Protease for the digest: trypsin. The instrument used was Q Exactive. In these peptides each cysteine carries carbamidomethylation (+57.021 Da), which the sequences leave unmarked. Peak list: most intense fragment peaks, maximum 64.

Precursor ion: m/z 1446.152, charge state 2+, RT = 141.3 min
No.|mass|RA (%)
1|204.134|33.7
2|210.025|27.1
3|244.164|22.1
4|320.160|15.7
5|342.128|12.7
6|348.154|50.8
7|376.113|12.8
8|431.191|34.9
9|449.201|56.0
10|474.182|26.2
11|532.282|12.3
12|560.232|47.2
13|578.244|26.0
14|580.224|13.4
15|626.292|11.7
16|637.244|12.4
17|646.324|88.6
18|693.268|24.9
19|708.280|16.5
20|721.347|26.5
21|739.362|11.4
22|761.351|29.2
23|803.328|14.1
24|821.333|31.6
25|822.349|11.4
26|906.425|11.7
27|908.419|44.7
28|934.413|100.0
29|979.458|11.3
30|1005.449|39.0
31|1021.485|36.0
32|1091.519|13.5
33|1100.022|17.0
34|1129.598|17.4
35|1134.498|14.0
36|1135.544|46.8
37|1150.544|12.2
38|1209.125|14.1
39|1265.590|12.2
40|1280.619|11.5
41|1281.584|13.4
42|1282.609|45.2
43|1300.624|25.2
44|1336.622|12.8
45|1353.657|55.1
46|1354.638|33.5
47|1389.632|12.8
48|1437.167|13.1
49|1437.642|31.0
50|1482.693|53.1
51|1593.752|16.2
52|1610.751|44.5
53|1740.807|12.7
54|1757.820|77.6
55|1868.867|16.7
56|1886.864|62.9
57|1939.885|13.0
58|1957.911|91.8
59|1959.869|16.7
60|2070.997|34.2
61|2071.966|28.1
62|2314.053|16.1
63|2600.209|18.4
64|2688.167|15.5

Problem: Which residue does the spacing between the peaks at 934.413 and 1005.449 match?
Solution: They sit 71.036 apart, and that matches alanine (A) (residue mass 71.037).

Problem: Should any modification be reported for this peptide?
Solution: The answer is yes: acetylation on the N-terminus.

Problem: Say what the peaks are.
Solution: 204.134 is y2 +GK | 532.282 is y5 +RGD | 646.324 is y6 +N | 761.351 is y7 +D | 908.419 is y8 +F | 1135.544 is y10 +NL | 1282.609 is y11 +F | 1353.657 is y12 +A | 1482.693 is y13 +E | 1610.751 is y14 +Q | 1757.820 is y15 +F | 1886.864 is y16 +E | 1957.911 is y17 +A | 979.458 is y17++ | 2070.997 is y18 +L | 1100.022 is y19++ +Q | 2314.053 is y20 +D | 1389.632 is y24++ | 348.154 is b3 +(+42.01)-AAY | 449.201 is b4 +T | 578.244 is b5 +E | 693.268 is b6 +D | 821.333 is b7 +Q | 934.413 is b8 +L | 1005.449 is b9 +A | 1134.498 is b10 +E | 2688.167 is b23 | 1265.590 is y11-NH3 | 1336.622 is y12-NH3 | 1740.807 is y15-NH3 | 1868.867 is y16-H2O | 1939.885 is y17-H2O | 1091.519 is y19-NH3++ | 431.191 is b4-H2O | 560.232 is b5-H2O | 320.160 is a3 | 1437.642 is prec-NH3++ | 474.182 is internal TEDQ

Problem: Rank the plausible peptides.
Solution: (+42.01)-AAYTEDQLAEFQEAFNLFDNRGDGK (90%)

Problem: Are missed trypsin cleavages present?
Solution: 1 missed: after R21.

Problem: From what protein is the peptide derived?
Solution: Myosin-2 essential light chain (Mlc-c, P54357), residues 2 to 26.

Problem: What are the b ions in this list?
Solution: b3, b4, b5, b6, b7, b8, b9, b10 and b23.

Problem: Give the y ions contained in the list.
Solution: y2, y5, y6, y7, y8, y10, y11, y12, y13, y14, y15, y16, y17, y18, y19, y20 and y24.